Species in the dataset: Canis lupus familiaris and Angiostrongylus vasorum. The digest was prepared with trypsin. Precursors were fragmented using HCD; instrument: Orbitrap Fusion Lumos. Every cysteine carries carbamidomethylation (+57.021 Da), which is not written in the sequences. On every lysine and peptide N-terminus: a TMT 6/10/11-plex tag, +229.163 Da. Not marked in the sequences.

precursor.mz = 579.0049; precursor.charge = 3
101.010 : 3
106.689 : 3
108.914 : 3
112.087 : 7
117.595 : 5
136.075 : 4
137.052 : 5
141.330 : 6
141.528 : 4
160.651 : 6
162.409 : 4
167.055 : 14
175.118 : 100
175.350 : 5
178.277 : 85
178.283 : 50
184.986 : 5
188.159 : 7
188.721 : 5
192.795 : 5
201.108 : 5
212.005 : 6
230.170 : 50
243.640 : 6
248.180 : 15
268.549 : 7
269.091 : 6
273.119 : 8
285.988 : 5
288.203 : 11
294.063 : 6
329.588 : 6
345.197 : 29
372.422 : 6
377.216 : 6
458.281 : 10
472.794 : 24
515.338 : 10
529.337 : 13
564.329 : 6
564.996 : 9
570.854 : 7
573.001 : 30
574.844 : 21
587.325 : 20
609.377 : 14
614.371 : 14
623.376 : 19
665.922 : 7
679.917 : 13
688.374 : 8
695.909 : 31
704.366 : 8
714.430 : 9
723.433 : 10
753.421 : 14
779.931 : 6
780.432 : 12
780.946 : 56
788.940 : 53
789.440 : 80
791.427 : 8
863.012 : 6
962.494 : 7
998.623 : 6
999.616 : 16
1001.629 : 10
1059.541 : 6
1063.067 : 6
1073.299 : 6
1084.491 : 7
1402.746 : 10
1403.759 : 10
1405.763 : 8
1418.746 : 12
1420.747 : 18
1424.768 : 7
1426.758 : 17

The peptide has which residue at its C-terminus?
The residue is arginine (R).

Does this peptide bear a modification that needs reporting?
The answer is no.

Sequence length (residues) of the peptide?
Its length is 11 residues.

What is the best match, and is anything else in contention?
1) DLEKLTSLSDR (confidence 0.99)

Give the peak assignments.
112.09 is imm R-NH3; 175.12 is y(1)+; 230.17 is intact tag; 273.12 is y(2)-NH3+; 345.20 is b(1)+; 458.28 is b(2)+; 472.79 is b(4)++; 529.34 is b(5)++; 570.85 is b(6)-H2O++; 573.00 is precursor-H2O+++; 574.84 is y(8)++; 587.33 is b(3)+; 614.37 is b(7)-H2O++; 623.38 is b(7)++; 679.92 is b(8)++; 695.91 is y(10)++; 714.43 is b(9)-H2O++; 723.43 is b(9)++; 780.95 is b(10)++; 791.43 is y(7)+

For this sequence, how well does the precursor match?
Theoretical m/z = 579.0049, thus error = 0.0 ppm.

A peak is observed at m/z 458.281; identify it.
What appears at m/z 458.281 is b(2)+, namely the first 2 residues (DL), charge 1+.

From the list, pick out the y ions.
y1, y7, y8 and y10.